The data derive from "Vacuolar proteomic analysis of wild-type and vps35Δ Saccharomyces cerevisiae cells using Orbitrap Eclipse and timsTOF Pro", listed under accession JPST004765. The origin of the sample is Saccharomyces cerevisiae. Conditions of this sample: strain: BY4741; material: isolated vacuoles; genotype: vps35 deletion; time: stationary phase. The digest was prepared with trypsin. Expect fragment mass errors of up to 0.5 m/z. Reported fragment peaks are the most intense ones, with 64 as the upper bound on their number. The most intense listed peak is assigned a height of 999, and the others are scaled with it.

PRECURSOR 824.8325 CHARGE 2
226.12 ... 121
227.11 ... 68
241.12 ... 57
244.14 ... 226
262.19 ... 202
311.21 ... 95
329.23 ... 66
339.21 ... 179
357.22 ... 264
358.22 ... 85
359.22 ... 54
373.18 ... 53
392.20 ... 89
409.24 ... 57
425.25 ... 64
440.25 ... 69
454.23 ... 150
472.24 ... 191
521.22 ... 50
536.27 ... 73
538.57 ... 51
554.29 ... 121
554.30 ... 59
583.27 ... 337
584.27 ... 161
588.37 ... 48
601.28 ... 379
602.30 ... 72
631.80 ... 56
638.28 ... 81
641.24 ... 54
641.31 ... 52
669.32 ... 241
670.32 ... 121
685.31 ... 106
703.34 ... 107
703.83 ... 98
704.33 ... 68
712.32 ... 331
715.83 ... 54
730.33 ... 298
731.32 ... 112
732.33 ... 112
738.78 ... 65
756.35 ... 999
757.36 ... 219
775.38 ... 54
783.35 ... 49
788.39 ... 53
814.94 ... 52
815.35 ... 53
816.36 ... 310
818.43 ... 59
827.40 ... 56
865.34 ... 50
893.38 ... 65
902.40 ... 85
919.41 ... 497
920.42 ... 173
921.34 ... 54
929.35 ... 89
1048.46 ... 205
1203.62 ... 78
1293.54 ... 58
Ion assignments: 262.19 (y2), 425.25 (y3), 554.29 (y4), 669.32 (y5), 756.35 (y6), 919.41 (y7), 1048.46 (y8), 703.34 (y11(2+)), 244.14 (b2), 357.22 (b3), 472.24 (b4), 601.28 (b5), 730.33 (b6), 893.38 (b7), 536.27 (y4-H2O), 902.40 (y7-NH3), 226.12 (b2-H2O), 339.21 (b3-H2O), 454.23 (b4-H2O), 583.27 (b5-H2O), 712.32 (b6-H2O), 329.23 (a3), 865.34 (a7), 358.22 (b3 isotope), 602.30 (b5 isotope), 670.32 (y5 isotope), 731.32 (b6 isotope), 757.36 (y6 isotope), 920.42 (y7 isotope)
Ranked matches:
1) ENIDEEYSDEYSR | firm
Modifications: none
Elemental formula: C68H97N17O31
Theoretical neutral mass: 1647.6536 Da
Cleavages seen: 10 of 12
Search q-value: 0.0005
From protein: Vacuolar basic amino acid transporter VSB1 (VSB1, P53273)
Position in protein: 133-145
Species: Saccharomyces cerevisiae
Measured neutral mass: 1647.650 Da
Peptide ends: one end was not made by the enzyme